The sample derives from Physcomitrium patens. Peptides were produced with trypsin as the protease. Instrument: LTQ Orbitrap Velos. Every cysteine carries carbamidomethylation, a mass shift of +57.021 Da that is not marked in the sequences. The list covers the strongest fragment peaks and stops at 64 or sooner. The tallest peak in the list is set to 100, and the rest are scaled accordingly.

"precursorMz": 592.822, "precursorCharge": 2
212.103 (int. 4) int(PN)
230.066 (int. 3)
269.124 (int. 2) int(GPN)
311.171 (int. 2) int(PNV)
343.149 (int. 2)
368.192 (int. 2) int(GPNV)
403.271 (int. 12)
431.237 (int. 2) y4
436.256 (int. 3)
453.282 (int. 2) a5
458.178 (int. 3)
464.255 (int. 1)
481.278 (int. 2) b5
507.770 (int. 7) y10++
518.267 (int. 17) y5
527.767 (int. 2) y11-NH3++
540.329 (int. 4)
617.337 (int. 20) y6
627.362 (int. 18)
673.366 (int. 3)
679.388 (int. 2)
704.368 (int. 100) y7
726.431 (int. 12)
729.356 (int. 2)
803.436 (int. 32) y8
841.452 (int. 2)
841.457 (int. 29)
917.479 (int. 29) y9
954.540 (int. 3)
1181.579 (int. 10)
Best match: LGPNVSVSANAR
Match confidence: 99%
Mods: none
Elemental formula: C49H85N17O17
Calculated mass: 1183.6309 Da
Explained intensity: 67%
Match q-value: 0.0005
Source protein: Nucleotidyl transferase domain-containing protein (LOC112285935, A9RGJ6)
Order not fixed by the main ion series: L1-G2, A9-R12